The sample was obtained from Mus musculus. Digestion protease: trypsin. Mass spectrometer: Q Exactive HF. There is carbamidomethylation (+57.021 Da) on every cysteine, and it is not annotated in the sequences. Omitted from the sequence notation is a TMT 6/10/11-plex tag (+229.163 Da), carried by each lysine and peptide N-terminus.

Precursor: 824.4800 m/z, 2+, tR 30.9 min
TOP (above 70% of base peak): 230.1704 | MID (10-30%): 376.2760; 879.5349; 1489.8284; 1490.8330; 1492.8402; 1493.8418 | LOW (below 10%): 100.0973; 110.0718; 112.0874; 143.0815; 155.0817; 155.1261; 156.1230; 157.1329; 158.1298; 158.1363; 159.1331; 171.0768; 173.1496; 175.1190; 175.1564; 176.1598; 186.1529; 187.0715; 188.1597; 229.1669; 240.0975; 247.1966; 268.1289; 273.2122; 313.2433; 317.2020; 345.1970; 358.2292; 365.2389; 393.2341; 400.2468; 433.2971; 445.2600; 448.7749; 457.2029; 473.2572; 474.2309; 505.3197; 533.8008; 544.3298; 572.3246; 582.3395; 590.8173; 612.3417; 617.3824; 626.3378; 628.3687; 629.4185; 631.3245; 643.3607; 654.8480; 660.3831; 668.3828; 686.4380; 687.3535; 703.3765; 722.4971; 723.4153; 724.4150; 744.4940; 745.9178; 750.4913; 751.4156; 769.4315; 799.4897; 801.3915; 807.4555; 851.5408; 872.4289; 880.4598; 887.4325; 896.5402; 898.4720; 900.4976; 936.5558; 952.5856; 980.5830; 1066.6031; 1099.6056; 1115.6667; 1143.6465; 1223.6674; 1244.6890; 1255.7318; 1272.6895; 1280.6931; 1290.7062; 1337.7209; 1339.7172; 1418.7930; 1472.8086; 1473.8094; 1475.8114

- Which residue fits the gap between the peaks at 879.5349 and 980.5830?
  The peaks are 101.0481 apart, matching threonine (T) with residue mass 101.0477.

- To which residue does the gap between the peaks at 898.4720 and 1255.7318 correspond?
  It works out to 357.2598, which fits lysine (K) with a TMT 6/10/11-plex tag (residue mass 357.2579).

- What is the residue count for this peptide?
  7 amino acid residues.

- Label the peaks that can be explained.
  m/z 230.17: cleaved tag
m/z 365.24: a_1
m/z 376.28: y_1
m/z 393.23: b_1
m/z 505.32: y_2
m/z 572.32: b_5²⁺
m/z 628.37: y_6²⁺
m/z 668.38: y_3
m/z 722.50: a_2
m/z 750.49: b_2
m/z 751.42: y_4-H2O
m/z 769.43: y_4
m/z 851.54: a_3
m/z 879.53: b_3
m/z 880.46: y_5-H2O
m/z 898.47: y_5
m/z 952.59: a_4
m/z 980.58: b_4
m/z 1143.65: b_5
m/z 1244.69: a_6
m/z 1255.73: y_6
m/z 1272.69: b_6

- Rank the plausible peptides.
  YKETYEK (confidence 90%)

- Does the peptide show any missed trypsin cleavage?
  1 missed: after K2.

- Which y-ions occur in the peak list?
  y1, y2, y3, y4, y5 and y6.

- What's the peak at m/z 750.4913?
  m/z: 750.4913 | Ion: b_2 | Description: the first 2 residues (YK), charge 1+